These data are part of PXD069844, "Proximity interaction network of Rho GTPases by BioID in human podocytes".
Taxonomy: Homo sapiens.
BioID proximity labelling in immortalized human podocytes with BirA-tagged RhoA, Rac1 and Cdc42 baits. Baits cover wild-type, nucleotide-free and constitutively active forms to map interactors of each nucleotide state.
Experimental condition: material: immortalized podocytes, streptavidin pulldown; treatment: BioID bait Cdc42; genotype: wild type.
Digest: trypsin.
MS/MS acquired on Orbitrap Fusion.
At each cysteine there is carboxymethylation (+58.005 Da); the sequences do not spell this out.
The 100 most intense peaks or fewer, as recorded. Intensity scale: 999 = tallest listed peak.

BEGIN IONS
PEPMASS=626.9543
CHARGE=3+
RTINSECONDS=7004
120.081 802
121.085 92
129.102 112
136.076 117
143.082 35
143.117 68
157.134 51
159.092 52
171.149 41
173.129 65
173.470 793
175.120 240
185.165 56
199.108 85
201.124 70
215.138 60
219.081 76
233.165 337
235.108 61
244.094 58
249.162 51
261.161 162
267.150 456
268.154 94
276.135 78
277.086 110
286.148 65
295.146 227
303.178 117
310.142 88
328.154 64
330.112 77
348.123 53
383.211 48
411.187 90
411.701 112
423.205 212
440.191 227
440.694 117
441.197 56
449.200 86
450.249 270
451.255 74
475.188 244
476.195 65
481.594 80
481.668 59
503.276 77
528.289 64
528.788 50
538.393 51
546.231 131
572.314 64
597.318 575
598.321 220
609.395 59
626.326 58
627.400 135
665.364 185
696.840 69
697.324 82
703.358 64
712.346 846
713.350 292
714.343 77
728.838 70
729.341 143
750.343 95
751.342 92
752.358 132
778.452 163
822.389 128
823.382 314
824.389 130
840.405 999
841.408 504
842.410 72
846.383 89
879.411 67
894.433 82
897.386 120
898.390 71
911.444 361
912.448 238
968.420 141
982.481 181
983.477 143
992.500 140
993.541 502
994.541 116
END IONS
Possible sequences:
#1 FFQPTEM[Oxidation]AAQDFFQR | very high, 99%
PTMs: oxidation on M7
Formula: C86H119N21O25S
Error: +0.2 ppm
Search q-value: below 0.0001
Source protein: AP-2 complex subunit alpha-1 (AP2A1, O95782)
Position in protein: 864-878
Organism: Homo sapiens
Precursor neutral mass: 1877.841 Da
Residues the ladder does not order: P4-E6
Peak labels:
  120.08 Imm-F
  121.09 Imm-F iso1
  143.08 internal-AA
  175.12 y1
  199.11 internal-PT
  219.08 internal-M[Oxidation]A
  244.09 internal-QD
  267.15 a2
  268.15 a2 iso1
  276.14 internal-FQ
  277.09 internal-EM[Oxidation]
  295.15 b2
  303.18 y2
  310.14 internal-PTE-H2O
  328.15 internal-PTE
  330.11 internal-EM[Oxidation]A-H2O
  348.12 internal-EM[Oxidation]A
  411.70 y6-H2O(2+)
  423.21 b3
  450.25 y3
  451.26 y3 iso1
  475.19 internal-PTEM[Oxidation]
  476.20 internal-PTEM[Oxidation] iso1
  597.32 y4
  598.32 y4 iso1
  696.84 y12-CH4SO(2+)
  712.35 y5
  713.35 y5 iso1
  728.84 y12(2+)
  750.34 b6
  751.34 b6 iso1
  822.39 y6-H2O
  823.38 y6-NH3
  824.39 y6-NH3 iso1
  840.41 y6
  841.41 y6 iso1
  842.41 y6 iso2
  897.39 b7
  898.39 b7 iso1
  911.44 y7
  912.45 y7 iso1
  968.42 b8
  982.48 y8
  983.48 y8 iso1